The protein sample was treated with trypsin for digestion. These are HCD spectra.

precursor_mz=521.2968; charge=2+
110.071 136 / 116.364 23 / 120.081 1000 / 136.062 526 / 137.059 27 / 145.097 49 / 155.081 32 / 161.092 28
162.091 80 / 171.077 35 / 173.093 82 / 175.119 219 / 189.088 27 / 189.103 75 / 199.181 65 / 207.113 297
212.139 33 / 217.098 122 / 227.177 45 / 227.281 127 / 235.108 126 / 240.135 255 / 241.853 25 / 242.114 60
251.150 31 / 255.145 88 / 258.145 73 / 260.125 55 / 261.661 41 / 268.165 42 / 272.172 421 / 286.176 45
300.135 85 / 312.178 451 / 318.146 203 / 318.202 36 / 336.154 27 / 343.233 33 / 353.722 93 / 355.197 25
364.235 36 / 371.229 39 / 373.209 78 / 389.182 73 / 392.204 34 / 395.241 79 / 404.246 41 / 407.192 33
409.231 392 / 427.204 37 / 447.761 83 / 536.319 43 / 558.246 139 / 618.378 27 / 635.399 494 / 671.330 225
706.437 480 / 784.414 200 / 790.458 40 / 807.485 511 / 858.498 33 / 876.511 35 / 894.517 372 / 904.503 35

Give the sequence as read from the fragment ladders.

From precursor m/z 521.2968 and charge 2+, the neutral mass comes to 1040.579 Da.

We read the y series from the C-terminus, starting from water plus a proton (19.018):
y1 175.119: +156.101 = R
y2 272.172: +97.053 = P
y3 409.231: +137.059 = H
y5 635.399: +226.168 = perhaps L/I + L/I
y6 706.437: +71.038 = A
y7 807.485: +101.048 = T
y8 894.517: +87.032 = S
From the final y ion to the full peptide (MH+): 147.07 = F

b series | from N-terminus | start H+ (1.007):
b2 235.108: +234.101 = tentatively A + Y, or F + S, or H + P, order unknown
b3 336.154: +101.046 = T
b4 407.192: +71.038 = A

Putting the steps together: FSTA[226.168 Da]HPR. This is not a full sequence.

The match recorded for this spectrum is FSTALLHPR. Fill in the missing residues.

LL accounts for the 226.168 gap (calc. 226.168).
The peptide's calculated mass is 1040.577 Da.

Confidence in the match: 99%
Fragment ions:
110.071,imm H
120.081,imm F
145.097,internal TA-CO
155.081,internal TA-H2O
161.092,internal ST-CO
171.077,internal ST-H2O
173.093,internal TA
175.119,y1
189.088,internal ST
199.181,internal LL-CO
207.113,a2
217.098,b2-H2O
227.177,internal LL
235.108,b2
242.114,internal STA-H2O
251.150,internal LH
255.145,y2-NH3
260.125,internal STA
261.661,y4++
268.165,internal TAL-H2O
272.172,y2
286.176,internal TAL
318.146,b3-H2O
318.202,y5++
336.154,b3
353.722,y6++
364.235,internal LLH
373.209,internal STAL
389.182,b4-H2O
392.204,y3-NH3
395.241,y7-H2O++
404.246,y7++
407.192,b4
409.231,y3
447.761,y8++
618.378,y5-NH3
635.399,y5
706.437,y6
790.458,y7-NH3
807.485,y7
876.511,y8-H2O
894.517,y8